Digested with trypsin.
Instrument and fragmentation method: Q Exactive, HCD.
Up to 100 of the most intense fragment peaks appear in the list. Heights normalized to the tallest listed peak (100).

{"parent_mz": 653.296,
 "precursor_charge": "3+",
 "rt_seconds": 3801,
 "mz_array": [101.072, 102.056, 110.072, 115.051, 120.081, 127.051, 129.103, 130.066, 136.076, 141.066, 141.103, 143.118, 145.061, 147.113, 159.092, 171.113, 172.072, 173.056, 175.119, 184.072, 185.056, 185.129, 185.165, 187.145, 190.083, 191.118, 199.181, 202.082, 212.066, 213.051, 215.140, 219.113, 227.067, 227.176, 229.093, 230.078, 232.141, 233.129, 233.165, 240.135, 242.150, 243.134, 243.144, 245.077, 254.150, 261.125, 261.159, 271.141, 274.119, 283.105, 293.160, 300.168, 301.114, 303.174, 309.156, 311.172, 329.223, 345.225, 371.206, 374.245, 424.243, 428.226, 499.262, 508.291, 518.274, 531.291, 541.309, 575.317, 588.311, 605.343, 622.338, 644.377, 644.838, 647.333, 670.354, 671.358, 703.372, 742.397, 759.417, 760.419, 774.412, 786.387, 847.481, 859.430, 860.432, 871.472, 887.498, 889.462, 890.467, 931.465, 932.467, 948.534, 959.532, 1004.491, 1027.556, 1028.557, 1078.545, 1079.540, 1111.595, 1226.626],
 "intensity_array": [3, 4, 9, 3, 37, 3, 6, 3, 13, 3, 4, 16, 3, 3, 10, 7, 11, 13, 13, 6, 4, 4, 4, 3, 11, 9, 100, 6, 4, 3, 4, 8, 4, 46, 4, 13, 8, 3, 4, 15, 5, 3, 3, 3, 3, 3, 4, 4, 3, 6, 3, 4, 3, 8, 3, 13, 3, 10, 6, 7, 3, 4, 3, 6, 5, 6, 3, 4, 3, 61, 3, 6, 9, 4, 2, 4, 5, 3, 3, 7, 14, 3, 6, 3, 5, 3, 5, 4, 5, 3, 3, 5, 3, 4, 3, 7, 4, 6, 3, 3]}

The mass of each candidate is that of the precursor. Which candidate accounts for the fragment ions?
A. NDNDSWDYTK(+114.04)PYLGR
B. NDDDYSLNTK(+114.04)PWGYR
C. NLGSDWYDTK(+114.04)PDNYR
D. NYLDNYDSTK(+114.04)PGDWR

It's A: NDNDSWDYTK(+114.04)PYLGR. Compare the matched b and y ions: 12 for A, 2 for B, 1 for C and 1 for D.

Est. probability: 99%
Fragment ions: 605.343 is y5+; 136.076 is imm(Y); 230.078 is b2+; 175.119 is y1+; 345.225 is y3+; 159.092 is imm(W); 232.141 is y2+; 303.174 is y5++; 508.291 is y4+; 202.082 is a2+; 847.481 is y6+; 948.534 is y7+; 212.066 is b2-H2O+; 424.243 is y6++; 213.051 is b2-NH3+; 1226.626 is y9+; 588.311 is y5-NH3+; 1111.595 is y8+